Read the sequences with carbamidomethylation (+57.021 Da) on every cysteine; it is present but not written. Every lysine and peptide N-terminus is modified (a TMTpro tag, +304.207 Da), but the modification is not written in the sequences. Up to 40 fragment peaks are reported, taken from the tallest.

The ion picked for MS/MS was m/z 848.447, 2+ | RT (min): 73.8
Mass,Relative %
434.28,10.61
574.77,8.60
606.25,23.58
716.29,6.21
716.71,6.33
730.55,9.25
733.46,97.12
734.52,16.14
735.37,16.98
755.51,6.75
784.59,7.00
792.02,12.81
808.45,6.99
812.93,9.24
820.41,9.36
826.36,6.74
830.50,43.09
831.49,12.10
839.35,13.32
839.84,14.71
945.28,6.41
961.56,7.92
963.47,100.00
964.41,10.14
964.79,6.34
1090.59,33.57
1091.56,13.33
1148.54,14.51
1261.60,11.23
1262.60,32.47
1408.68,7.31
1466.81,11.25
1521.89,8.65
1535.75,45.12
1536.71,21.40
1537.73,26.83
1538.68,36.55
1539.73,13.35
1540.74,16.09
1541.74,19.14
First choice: EGDEIDQGIFLR, probability 99%
Modifications: only the fixed ones
Chemical formula: C68[13C]7H119N17[15N]2O25
Matched intensity: 61%
Bonds covered: 9 of 11
Species: Streptomyces formicae
Neutral mass: 1694.879 Da
Ion assignments: b6+ = 963.47 | y6+ = 733.46 | b5-H2O+ = 830.50 | y9+ = 1090.59 | y11+ = 1262.60 | b3+ = 606.25 | b4+ = 735.37 | y6+ isotope = 734.52 | b8+ = 1148.54 | b7+ = 1091.56 | prec-H2O++ = 839.35 | b9+ = 1261.60 | b1+ = 434.28 | b6+ isotope = 964.41 | a5+ = 820.41 | b11+ = 1521.89 | y8+ = 961.56 | b10+ = 1408.68 | y6-NH3+ = 716.29

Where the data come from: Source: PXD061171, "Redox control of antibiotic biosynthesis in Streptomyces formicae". Organism of origin: Streptomyces formicae. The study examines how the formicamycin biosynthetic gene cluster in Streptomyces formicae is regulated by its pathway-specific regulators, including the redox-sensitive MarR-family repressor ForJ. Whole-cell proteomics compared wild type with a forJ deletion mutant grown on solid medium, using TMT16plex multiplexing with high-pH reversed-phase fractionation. The sample: material: whole-cell biomass; medium: SFM agar; time: 5 days growth. Proteins were cut into peptides with trypsin. Spectra were recorded on Orbitrap Eclipse using CID fragmentation. Fragments were measured at unit resolution, so match them within 0.5 m/z.